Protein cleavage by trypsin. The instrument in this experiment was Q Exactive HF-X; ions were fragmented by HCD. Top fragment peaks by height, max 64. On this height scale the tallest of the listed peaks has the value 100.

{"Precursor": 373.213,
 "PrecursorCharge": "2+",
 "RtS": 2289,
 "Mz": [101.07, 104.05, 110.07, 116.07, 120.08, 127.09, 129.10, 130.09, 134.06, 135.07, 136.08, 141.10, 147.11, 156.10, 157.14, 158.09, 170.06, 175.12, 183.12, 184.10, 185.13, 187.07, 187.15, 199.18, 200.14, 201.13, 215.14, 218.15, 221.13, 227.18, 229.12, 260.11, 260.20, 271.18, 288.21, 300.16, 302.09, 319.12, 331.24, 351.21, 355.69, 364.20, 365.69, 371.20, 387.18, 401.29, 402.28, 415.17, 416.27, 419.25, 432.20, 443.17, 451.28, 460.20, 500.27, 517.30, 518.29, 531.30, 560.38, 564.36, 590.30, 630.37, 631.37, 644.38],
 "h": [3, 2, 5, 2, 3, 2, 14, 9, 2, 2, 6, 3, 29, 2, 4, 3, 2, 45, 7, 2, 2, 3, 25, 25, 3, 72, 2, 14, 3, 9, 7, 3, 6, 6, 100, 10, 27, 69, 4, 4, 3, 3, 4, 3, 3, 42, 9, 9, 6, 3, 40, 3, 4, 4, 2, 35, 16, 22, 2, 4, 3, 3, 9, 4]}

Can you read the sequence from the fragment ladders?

The precursor m/z of 373.213 at charge 2+ translates to a neutral mass of 744.411 Da.

Stepping through the y ions from the C-terminus, beginning from water plus a proton (19.018):
y1 147.11: +128.09 = K
y2 218.15: +71.04 = A
y3 331.24: +113.09 = L/I
y4 402.28: +71.04 = A
y5 517.30: +115.02 = D
Interval from the last y ion to the full peptide (MH+): 228.12 = a gap (could be D + L/I, or E + V, in either order)

These steps get as far as [228.12 Da]DALAK, leaving the gaps open. L is written for L/I.

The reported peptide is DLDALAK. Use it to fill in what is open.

DL accounts for the 228.12 gap (calc. 228.111).
Total: 744.402 Da calculated, 744.411 Da from the precursor.

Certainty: confident, 99%
Matched peaks: 201.13 [a2] | 517.30 [y5] | 147.11 [y1] | 218.15 [y2] | 129.10 [y1-H2O] | 300.16 [int(LDA)] | 402.28 [y4] | 130.09 [y1-NH3] | 229.12 [b2] | 331.24 [y3] | 371.20 [int(DALA)] | 200.14 [y2-H2O] | 500.27 [y5-NH3]